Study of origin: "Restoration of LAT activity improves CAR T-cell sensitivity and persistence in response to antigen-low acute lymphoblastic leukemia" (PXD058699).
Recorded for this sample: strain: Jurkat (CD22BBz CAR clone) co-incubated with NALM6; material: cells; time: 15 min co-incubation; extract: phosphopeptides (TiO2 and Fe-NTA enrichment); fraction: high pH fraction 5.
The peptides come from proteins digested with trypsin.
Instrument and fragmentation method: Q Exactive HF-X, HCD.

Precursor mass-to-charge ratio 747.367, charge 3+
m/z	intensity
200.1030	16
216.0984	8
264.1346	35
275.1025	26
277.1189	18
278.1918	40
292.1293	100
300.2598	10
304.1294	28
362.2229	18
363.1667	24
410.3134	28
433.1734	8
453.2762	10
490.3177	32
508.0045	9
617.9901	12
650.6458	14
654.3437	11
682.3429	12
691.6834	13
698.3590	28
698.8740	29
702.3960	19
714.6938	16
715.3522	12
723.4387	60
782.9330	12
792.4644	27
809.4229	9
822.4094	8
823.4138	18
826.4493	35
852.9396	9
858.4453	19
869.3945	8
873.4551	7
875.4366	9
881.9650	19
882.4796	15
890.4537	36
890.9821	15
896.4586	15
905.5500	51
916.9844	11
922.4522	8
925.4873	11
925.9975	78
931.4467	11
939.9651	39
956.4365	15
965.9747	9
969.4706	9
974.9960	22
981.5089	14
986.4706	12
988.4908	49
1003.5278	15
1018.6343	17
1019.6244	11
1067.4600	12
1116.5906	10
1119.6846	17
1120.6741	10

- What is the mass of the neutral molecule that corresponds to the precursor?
  It comes to 2239.079 Da, via (m/z − 1.00728) × 3.

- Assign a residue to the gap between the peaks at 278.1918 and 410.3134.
  The two peaks differ by 132.1216; this matches lysine (K) with a SILAC label, residue mass 132.1201.

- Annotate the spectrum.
  y2 = 278.1918; y3 = 410.3134; y6 = 723.4387; y6 2+ = 362.2229; y8 = 1003.5278; y15 2+ = 875.4366; b2 = 292.1293; b3 = 363.1667; y7-H3PO4 = 792.4644; y8-H3PO4 = 905.5500; y8-H3PO4 2+ = 453.2762; y9-H3PO4 = 1018.6343; y10-H3PO4 = 1119.6846; y14-H3PO4 2+ = 782.9330; y14-NH3 2+ = 823.4138; y15-H3PO4 2+ = 826.4493; y17-H3PO4 2+ = 925.9975; y17-H2O 2+ = 965.9747; b2-NH3 = 275.1025; a2 = 264.1346; int. QA = 200.1030; int. QS = 216.0984

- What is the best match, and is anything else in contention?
  YQAQSSTEQTLLS(ph)PSEK(+4)PR(+6)
Confidence: 99%
Other possibilities: none close

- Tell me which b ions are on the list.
  b2 and b3.

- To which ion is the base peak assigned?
  The peak at m/z 292.1293 is b2: the first 2 residues (YQ), charge 1+.